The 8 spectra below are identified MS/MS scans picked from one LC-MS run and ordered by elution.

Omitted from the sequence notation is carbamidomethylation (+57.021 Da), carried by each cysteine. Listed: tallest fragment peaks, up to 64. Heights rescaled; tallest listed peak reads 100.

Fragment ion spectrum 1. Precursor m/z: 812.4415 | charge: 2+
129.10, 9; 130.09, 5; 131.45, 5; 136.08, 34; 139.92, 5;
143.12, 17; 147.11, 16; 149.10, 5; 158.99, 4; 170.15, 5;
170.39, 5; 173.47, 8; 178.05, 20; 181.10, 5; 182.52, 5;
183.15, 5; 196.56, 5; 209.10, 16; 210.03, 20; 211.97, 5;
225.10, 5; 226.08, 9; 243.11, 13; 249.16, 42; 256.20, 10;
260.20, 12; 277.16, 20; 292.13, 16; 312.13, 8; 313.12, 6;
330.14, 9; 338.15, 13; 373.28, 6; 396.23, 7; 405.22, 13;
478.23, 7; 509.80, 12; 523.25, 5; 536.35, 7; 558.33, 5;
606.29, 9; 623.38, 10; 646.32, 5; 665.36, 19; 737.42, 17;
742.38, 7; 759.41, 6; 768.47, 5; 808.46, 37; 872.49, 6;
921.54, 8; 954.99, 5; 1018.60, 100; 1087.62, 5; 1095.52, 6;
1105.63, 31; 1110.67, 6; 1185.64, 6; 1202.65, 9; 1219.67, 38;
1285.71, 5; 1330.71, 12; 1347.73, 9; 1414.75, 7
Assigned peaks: 129.10: y1-H2O+, 130.09: y1-NH3+, 136.08: immonium Y, 147.11: y1+, 243.11: int(QN), 249.16: a2+, 260.20: y2+, 277.16: b2+, 292.13: int(YQ), 312.13: int(QNS-H2O), 330.14: int(QNS), 373.28: y3+, 396.23: y7-NH3++, 405.22: b3+, 478.23: int(NSYL), 509.80: y9++, 536.35: y4+, 606.29: b5+, 623.38: y5+, 646.32: int(PIANSY), 665.36: y12-H2O++, 737.42: y6+, 808.46: y7+, 921.54: y8+, 1018.60: y9+, 1087.62: y10-H2O+, 1105.63: y10+, 1202.65: y11-NH3+, 1219.67: y11+, 1330.71: y12-NH3+, 1347.73: y12+
Call: LYQNSPIANSYLIK 99%

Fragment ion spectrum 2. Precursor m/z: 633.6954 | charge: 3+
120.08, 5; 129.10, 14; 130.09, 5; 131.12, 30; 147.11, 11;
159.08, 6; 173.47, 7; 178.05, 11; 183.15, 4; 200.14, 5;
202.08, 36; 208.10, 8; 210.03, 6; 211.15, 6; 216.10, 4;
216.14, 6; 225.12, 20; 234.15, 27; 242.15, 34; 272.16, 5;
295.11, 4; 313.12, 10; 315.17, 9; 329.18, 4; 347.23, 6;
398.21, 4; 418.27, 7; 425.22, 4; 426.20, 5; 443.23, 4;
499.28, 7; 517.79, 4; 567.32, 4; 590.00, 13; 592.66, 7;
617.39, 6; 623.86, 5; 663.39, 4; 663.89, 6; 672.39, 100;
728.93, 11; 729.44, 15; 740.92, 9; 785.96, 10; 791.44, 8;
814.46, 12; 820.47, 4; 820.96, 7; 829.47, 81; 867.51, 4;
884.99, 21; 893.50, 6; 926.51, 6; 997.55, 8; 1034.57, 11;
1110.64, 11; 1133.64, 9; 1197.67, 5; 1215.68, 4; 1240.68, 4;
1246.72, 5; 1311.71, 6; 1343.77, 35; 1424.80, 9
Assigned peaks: 120.08: immonium F, 129.10: y1-H2O+, 130.09: y1-NH3+, 147.11: y1+, 183.15: int(LP-CO), 202.08: int(SN), 211.15: int(LP), 216.10: int(QS), 216.14: y2-H2O+, 225.12: b2-NH3+, 234.15: y2+, 242.15: b2+, 272.16: int(ALS), 315.17: int(SNL), 329.18: b3+, 347.23: y3+, 418.27: y4+, 425.22: b4-H2O+, 426.20: b4-NH3+, 443.23: b4+, 517.79: y9++, 567.32: y10++, 623.86: y11++, 663.39: y12-H2O++, 663.89: y12-H2O++ isotope, 672.39: y12++, 728.93: y13++, 729.44: y13++ isotope, 785.96: y14++, 791.44: y7+, 820.47: y15-H2O++, 820.96: y15-NH3++, 829.47: y15++, 884.99: y16-NH3++, 893.50: y16++, 1034.57: y9+, 1133.64: y10+, 1246.72: y11+, 1343.77: y12+
Call: LQSNLPLVSRPFEALSK 99%

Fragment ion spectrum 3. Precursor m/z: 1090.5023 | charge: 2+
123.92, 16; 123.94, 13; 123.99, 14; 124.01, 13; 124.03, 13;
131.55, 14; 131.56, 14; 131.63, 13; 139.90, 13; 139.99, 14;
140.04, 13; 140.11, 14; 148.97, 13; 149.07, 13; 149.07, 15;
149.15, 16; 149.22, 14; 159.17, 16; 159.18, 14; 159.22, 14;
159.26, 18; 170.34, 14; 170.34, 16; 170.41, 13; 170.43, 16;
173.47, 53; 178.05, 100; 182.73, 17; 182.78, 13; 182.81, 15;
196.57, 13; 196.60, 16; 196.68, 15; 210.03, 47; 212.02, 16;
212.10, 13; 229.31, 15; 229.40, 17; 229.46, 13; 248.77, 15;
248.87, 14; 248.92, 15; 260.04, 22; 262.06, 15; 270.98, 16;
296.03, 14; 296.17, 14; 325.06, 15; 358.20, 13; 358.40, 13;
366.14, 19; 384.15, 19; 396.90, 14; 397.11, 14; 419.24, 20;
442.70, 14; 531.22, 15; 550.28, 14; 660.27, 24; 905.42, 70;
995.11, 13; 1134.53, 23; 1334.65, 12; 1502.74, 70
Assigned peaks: 384.15: b5-H2O+, 419.24: y3+, 531.22: b6-H2O+, 550.28: y4+, 660.27: b7-H2O+, 905.42: y7+, 1134.53: y9+, 1334.65: y11+, 1502.74: y13+
Call: EGGTGFEPASLTQPEEMPFR 90%

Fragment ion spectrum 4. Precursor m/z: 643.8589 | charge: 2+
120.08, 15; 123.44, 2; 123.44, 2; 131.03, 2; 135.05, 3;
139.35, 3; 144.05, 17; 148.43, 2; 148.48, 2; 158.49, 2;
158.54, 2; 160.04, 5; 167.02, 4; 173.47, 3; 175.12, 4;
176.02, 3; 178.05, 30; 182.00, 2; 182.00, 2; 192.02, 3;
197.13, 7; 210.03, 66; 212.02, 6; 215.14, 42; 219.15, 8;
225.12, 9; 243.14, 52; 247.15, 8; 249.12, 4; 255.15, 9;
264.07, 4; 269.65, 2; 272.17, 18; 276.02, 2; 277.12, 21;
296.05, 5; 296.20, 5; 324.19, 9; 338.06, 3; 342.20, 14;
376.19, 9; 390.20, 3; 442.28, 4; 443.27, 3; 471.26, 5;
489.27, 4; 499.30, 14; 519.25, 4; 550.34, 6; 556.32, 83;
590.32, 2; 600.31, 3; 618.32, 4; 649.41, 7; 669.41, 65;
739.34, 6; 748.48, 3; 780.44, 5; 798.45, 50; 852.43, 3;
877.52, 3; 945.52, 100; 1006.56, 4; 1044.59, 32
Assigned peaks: 120.08: immonium F, 175.12: y1+, 215.14: a2+, 219.15: int(VF-CO), 225.12: b2-H2O+, 243.14: b2+, 247.15: int(VF), 249.12: int(FE-CO), 255.15: y2-NH3+, 272.17: y2+, 277.12: int(FE), 324.19: b3-H2O+, 342.20: b3+, 376.19: int(VFE), 390.20: int(FEI), 442.28: y4+, 471.26: b4-H2O+, 489.27: b4+, 499.30: y5+, 556.32: y6+, 590.32: a5+, 600.31: b5-H2O+, 618.32: b5+, 669.41: y7+, 780.44: y8-H2O+, 798.45: y8+, 945.52: y9+, 1044.59: y10+
Call: ELVFEIGGGIPR 99%

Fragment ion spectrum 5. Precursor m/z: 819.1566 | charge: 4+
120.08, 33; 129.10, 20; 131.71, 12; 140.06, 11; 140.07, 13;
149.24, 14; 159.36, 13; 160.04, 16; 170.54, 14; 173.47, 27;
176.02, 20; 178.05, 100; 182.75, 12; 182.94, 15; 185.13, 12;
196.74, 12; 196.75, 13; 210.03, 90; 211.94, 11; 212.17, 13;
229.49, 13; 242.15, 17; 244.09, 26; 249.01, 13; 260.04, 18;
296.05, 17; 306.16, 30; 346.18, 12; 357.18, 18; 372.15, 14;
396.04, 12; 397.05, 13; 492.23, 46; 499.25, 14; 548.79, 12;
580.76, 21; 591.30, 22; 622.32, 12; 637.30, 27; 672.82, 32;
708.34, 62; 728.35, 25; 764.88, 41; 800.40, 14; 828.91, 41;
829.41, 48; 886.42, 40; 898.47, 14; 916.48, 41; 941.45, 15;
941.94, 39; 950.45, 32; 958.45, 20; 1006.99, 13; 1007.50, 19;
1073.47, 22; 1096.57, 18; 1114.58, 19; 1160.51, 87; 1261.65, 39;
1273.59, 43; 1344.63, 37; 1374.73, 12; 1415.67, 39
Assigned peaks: 120.08: immonium F, 185.13: int(AI), 242.15: int(IQ), 244.09: int(QD), 306.16: y2+, 346.18: int(PTF), 357.18: int(IQD), 372.15: int(QDGA), 492.23: y4+, 548.79: b11-H2O++, 580.76: y10++, 591.30: y5+, 622.32: b12-H2O++, 637.30: y11++, 672.82: y12++, 708.34: y13++, 728.35: y6+, 764.88: y14++, 800.40: y15++, 828.91: y16++, 829.41: y7+, 886.42: y17++, 898.47: b9-H2O+, 916.48: b9+, 941.45: y18-H2O++, 941.94: y18-NH3++, 950.45: y18++, 958.45: y8+, 1006.99: y19++, 1007.50: y19++ isotope, 1073.47: y9+, 1096.57: b11-H2O+, 1114.58: b11+, 1160.51: y10+, 1261.65: b12+, 1273.59: y11+, 1344.63: y12+, 1374.73: b13+, 1415.67: y13+
Call: VKTNIDSGTPTFIQDGAIAALSDETHVGEMR 99%

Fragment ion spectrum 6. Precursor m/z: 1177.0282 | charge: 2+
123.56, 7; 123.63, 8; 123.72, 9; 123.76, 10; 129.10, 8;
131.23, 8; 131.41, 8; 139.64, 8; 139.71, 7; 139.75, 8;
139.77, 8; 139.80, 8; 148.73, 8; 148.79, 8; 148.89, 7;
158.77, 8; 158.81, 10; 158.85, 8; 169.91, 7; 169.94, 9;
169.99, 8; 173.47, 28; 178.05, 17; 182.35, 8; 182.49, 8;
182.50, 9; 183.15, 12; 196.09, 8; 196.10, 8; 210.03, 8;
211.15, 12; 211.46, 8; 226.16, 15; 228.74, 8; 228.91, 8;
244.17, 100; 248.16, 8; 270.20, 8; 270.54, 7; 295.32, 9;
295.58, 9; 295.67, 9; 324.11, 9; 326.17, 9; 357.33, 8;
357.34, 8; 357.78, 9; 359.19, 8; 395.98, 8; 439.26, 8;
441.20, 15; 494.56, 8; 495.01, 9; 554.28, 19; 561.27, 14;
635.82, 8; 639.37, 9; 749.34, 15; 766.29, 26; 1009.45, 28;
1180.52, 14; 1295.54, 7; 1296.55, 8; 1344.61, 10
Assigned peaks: 129.10: y1-H2O+, 183.15: a2+, 211.15: b2+, 226.16: y2-H2O+, 244.17: y2+, 326.17: int(PLD), 359.19: y3+, 439.26: b4+, 441.20: int(PLDD), 554.28: b5+, 561.27: y5+, 749.34: y7+, 1009.45: y9+, 1180.52: y11+, 1295.54: y12+, 1296.55: y12+ isotope, 1344.61: b12+
Call: LPLDDLNNYDGNPYGMAMDPK 99%

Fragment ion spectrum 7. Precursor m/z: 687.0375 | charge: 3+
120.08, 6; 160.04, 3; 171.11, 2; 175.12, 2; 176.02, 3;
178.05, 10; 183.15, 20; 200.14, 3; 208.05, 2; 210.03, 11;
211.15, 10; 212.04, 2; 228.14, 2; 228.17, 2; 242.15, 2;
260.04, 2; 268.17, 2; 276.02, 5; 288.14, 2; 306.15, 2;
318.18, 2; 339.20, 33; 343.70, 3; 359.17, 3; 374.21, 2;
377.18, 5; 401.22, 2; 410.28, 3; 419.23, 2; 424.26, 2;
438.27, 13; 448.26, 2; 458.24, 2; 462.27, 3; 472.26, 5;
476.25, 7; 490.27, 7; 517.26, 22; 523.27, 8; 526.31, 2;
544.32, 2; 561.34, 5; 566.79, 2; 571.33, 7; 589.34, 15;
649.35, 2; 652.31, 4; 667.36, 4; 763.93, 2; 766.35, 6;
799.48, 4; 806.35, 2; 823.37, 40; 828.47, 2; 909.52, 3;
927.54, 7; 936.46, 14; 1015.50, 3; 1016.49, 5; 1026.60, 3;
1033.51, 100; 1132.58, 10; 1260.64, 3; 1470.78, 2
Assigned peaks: 120.08: immonium F, 171.11: b2+, 175.12: y1+, 183.15: int(PI-CO), 200.14: int(QV-CO), 211.15: int(PI), 228.14: int(QV), 242.15: int(IQ), 268.17: int(AVP), 288.14: int(GFT-H2O), 306.15: int(GFT), 318.18: b3+, 339.20: int(PIQ), 377.18: int(GFTA), 401.22: b4-H2O+, 419.23: b4+, 438.27: int(VPIQ), 462.27: a5+, 472.26: b5-H2O+, 490.27: b5+, 517.26: y9++, 523.27: y4+, 561.34: a6+, 566.79: y10++, 571.33: b6-H2O+, 589.34: b6+, 652.31: y5+, 766.35: y6+, 799.48: b8+, 806.35: y7-NH3+, 823.37: y7+, 909.52: b9-H2O+, 927.54: b9+, 936.46: y8+, 1015.50: y9-H2O+, 1016.49: y9-NH3+, 1026.60: b10+, 1033.51: y9+, 1132.58: y10+, 1260.64: y11+, 1470.78: y13+
Call: LGFTAVPIQVPIGNESNFR 99%

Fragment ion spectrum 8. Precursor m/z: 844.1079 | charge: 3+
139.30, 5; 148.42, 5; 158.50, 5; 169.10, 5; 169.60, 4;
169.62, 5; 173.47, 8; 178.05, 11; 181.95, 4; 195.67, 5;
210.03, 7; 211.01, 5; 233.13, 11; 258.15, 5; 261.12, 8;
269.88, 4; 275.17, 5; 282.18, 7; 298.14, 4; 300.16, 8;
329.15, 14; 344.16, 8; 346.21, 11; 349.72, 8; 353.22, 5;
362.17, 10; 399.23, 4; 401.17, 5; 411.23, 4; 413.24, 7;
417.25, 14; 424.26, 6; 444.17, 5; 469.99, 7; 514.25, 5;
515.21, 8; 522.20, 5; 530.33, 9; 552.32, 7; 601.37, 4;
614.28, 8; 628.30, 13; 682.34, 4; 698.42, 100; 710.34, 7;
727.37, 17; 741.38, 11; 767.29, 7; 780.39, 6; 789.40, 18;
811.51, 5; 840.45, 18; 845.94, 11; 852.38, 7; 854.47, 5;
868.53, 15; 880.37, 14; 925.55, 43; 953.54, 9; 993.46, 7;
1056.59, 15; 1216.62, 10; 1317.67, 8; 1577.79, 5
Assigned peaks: 169.10: int(PA), 233.13: int(PY-CO), 258.15: y2-NH3+, 261.12: int(PY), 275.17: y2+, 282.18: int(IPA), 300.16: int(DAI), 329.15: b3+, 344.16: int(PYT-H2O), 346.21: y3+, 349.72: y7++, 353.22: int(PALA), 362.17: int(PYT), 399.23: int(VDAI), 401.17: int(DVDA), 413.24: int(DAII), 417.25: y4+, 424.26: int(PALAA), 444.17: int(NDVD), 522.20: int(PYTC), 530.33: y5+, 552.32: int(PALAAQ), 601.37: y6+, 614.28: b6+, 698.42: y7+, 710.34: b7-NH3+, 727.37: b7+, 780.39: y15-H2O++, 789.40: y15++, 811.51: y8+, 840.45: b8+, 845.94: y16++, 868.53: y9+, 925.55: y10+, 953.54: b9+, 1056.59: y11+, 1216.62: y12+, 1317.67: y13+, 1577.79: y15+
Call: VNDVDAIILPYTCMGGIPALAAQK 99%

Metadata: Species of origin: Candidatus Kuenenia stuttgartensis. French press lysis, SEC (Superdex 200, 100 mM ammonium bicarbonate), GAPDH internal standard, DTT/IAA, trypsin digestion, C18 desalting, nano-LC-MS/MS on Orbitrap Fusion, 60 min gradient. Sample details: run type: fraction series; strain: CSTR1; material: cell extract; extract: size exclusion fraction F18 (0.5 mL); fraction: F18. Proteins were subjected to digestion with trypsin. Which instrument and fragmentation? Orbitrap Fusion and HCD.